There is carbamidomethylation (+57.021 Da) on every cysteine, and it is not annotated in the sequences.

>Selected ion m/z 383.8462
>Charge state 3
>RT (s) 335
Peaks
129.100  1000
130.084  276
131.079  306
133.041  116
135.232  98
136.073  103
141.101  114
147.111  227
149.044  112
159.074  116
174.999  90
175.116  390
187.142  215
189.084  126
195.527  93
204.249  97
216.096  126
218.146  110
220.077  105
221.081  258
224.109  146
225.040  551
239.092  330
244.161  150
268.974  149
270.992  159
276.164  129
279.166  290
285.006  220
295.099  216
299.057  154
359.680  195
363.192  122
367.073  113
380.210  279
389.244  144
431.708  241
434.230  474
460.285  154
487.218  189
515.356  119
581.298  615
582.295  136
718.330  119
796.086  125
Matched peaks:
y5: 581.298
y4: 434.230
y1: 175.116
a2: 131.079
y8++: 431.708
y6++: 359.680
y9-H2O++: 487.218
y2: 276.164
y3: 363.192
b2: 159.074
Peptide candidates: {"ASESGHFASTR": "99%"}
Chemical formula: C47H72N16O18
Theoretical neutral mass: 1148.5210 Da
Precursor mass error: -3.7 ppm
Explained intensity: 29%
Residues the ladder does not order: A1-S2, S4-G5

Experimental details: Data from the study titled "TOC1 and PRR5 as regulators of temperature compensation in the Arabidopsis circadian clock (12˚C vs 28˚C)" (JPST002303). Material from Arabidopsis thaliana was analysed. Digestion was done with trypsin. Mass spectrometer Orbitrap Exploris 480, fragmentation HCD.